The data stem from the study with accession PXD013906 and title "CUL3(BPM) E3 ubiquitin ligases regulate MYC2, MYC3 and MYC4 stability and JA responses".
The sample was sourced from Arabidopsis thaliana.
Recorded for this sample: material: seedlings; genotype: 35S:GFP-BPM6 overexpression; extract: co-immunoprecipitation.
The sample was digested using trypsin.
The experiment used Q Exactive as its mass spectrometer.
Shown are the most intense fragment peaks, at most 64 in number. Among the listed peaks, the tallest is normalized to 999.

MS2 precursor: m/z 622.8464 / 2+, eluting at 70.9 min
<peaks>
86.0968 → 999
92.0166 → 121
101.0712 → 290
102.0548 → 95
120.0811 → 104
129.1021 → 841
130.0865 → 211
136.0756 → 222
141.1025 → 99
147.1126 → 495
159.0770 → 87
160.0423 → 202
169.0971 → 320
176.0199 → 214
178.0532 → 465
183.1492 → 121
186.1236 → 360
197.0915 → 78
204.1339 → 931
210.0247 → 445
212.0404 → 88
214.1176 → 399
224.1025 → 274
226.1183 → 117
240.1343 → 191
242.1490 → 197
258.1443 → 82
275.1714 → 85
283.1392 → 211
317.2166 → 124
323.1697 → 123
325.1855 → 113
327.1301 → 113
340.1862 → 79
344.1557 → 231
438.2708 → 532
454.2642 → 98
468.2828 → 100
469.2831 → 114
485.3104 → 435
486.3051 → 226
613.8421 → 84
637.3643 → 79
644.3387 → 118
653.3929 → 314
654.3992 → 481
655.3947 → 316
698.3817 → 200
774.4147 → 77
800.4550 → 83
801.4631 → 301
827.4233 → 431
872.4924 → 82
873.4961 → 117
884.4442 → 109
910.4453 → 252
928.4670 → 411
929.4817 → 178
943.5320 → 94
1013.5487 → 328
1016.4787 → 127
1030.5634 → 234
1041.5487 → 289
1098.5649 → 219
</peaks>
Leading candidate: GRELELETLGK - confident
Modifications: none
Calculated mass: 1243.6772 Da
Bonds covered: 5 of 10
Observed mass: 1243.678 Da
Stretches of unproven order: G1-L6
Fragment matches: 86.0968 immonium L/I | 102.0548 immonium E | 129.1021 y1-18 | 130.0865 y1-17 | 147.1126 y1 | 186.1236 y2-18 | 204.1339 y2 | 317.2166 y3 | 613.8421 prec-18^2+ | 698.3817 b6 | 827.4233 b7 | 910.4453 b8-18 | 928.4670 b8 | 1013.5487 y9-18 | 1041.5487 b9 | 1098.5649 b10